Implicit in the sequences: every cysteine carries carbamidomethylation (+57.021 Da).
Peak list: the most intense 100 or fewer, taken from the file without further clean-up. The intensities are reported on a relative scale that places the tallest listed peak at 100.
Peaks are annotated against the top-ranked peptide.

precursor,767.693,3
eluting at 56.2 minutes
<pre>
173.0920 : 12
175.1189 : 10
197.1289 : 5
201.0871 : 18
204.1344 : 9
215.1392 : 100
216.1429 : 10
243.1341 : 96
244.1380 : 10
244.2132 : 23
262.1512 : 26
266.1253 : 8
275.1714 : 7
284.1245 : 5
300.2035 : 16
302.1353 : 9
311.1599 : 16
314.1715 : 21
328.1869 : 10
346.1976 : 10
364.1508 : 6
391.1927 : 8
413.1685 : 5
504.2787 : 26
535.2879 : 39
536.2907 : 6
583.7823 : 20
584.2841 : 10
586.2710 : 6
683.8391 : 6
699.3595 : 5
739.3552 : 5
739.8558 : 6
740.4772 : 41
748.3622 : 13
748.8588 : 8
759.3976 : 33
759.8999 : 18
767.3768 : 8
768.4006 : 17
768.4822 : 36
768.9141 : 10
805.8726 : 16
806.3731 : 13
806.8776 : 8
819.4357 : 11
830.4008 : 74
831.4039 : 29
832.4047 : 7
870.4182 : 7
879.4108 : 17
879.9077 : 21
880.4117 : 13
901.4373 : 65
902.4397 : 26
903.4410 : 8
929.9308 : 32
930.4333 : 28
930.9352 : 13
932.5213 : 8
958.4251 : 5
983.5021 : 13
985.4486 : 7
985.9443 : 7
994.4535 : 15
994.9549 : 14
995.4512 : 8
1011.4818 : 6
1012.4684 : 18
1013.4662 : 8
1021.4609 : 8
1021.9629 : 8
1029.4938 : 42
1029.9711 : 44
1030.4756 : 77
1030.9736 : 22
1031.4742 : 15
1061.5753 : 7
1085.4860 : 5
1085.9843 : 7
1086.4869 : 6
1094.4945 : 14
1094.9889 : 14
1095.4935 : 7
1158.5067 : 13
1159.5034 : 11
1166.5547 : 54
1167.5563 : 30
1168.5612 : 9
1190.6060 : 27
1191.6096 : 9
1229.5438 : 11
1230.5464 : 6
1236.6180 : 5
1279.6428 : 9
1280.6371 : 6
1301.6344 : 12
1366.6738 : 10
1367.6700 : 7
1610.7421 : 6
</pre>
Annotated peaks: 175.1189 [y1]; 262.1512 [y2]; 391.1927 [y3]; 504.2787 [y4]; 830.4008 [y7]; 901.4373 [y8]; 1029.4938 [y9]; 1166.5547 [y10]; 583.7823 [y10²⁺]; 1279.6428 [y11]; 1366.6738 [y12]; 683.8391 [y12²⁺]; 748.3622 [y13²⁺]; 1610.7421 [y14]; 805.8726 [y14²⁺]; 879.4108 [y15²⁺]; 929.9308 [y16²⁺]; 994.4535 [y17²⁺]; 1029.9711 [y18²⁺]; 1094.4945 [y19²⁺]; 243.1341 [b2]; 314.1715 [b3]; 1011.4818 [y9-H2O]; 1012.4684 [y9-NH3]; 739.3552 [y13-H2O²⁺]; 985.4486 [y17-H2O²⁺]; 1021.4609 [y18-NH3²⁺]; 1085.4860 [y19-H2O²⁺]; 215.1392 [a2]; 173.0920 [EA-CO internal]; 201.0871 [EA internal]; 266.1253 [HQ internal]; 284.1245 [AET-H2O internal]; 302.1353 [AET internal]; 364.1508 [TFD internal]; 216.1429 [a2 M+1]; 244.1380 [b2 M+1]; 584.2841 [y10²⁺ M+1]; 739.8558 [y13-H2O²⁺ M+1]; 748.8588 [y13²⁺ M+1]; 806.3731 [y14²⁺ M+1]; 806.8776 [y14²⁺ M+2]; 831.4039 [y7 M+1]; 832.4047 [y7 M+2]; 879.9077 [y15²⁺ M+1]; 880.4117 [y15²⁺ M+2]; 902.4397 [y8 M+1]; 903.4410 [y8 M+2]; 930.4333 [y16²⁺ M+1]; 930.9352 [y16²⁺ M+2]; 985.9443 [y17-H2O²⁺ M+1]; 994.9549 [y17²⁺ M+1]; 995.4512 [y17²⁺ M+2]; 1013.4662 [y9-NH3 M+1]; 1021.9629 [y18-NH3²⁺ M+1]; 1030.4756 [y18²⁺ M+1]; 1030.9736 [y18²⁺ M+2]; 1031.4742 [y18²⁺ M+3]; 1085.9843 [y19-H2O²⁺ M+1]; 1086.4869 [y19-H2O²⁺ M+2]; 1094.9889 [y19²⁺ M+1]; 1095.4935 [y19²⁺ M+2]; 1167.5563 [y10 M+1]; 1168.5612 [y10 M+2]; 1280.6371 [y11 M+1]; 1367.6700 [y12 M+1]
Best hit: IEAETFDESIHQAPNDIESR
ID confidence: 99%
Also possible: none
Chemical formula: C97H149N27O38
Calculated mass: 2300.0557 Da
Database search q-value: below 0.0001
Source protein: Queuosine 5'-phosphate N-glycosylase/hydrolase (EHI_098190, C4LXA2)
Measured neutral mass: 2300.057 Da
Stretches of unproven order: P14-D16

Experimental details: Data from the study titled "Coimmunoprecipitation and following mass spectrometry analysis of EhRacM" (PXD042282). Organism of origin: Entamoeba histolytica HM-1:IMSS. The sample: strain: HM-1:IMSS; material: trophozoites; genotype: HA-EhRacM overexpression; treatment: DSP crosslinking; medium: BIS medium; extract: anti-HA co-immunoprecipitation eluate. For digestion, trypsin was used. Recorded on Orbitrap Fusion Lumos.